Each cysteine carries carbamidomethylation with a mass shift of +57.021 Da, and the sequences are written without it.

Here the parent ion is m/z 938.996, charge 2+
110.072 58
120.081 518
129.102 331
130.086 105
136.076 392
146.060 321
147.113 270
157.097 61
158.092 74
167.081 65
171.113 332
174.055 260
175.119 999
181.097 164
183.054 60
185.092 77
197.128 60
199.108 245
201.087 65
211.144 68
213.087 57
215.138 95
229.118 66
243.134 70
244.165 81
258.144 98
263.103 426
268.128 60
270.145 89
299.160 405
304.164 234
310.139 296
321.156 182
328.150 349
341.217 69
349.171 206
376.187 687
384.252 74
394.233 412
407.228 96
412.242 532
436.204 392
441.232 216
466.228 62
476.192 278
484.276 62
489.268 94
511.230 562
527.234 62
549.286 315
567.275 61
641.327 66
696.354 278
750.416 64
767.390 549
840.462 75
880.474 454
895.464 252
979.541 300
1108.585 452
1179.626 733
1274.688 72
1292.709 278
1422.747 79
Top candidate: LGSPTELAEVIAFLSSDK (0.99)
PTMs: none; Formula: C84H137N19O29; Calculated mass: 1875.9830 Da; Share of listed intensity explained: 44%; Protein: (3R)-3-hydroxyacyl-CoA dehydrogenase (LOC118262873, A0A2H1WGJ6); Species: Spodoptera frugiperda; Measured neutral mass: 1875.977 Da
Peak assignments:
147.113 y1
349.171 y3
436.204 y4
549.286 y5
696.354 y6
767.390 y7
880.474 y8
979.541 y9
1108.585 y10
1179.626 y11
1292.709 y12
171.113 b2
258.144 b3
129.102 y1-H2O
130.086 y1-NH3
1274.688 y12-H2O
567.275 b6-H2O
310.139 int(PTE-H2O)
328.150 int(PTE)
441.232 int(PTEL)
120.081 F immonium

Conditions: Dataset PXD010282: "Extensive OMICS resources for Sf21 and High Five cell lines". Species in the dataset: Spodoptera frugiperda and Trichoplusia ni. Conditions of this sample: strain: Sf21; material: cells; extract: tryptic peptides, high pH reversed-phase prefractionated; method: MaxQuant Andromeda peak list, HCD FTMS. The protein sample was treated with trypsin for digestion. These are deconvoluted peaks, so an ion of higher charge, the precursor included, can appear at its 1+ m/z.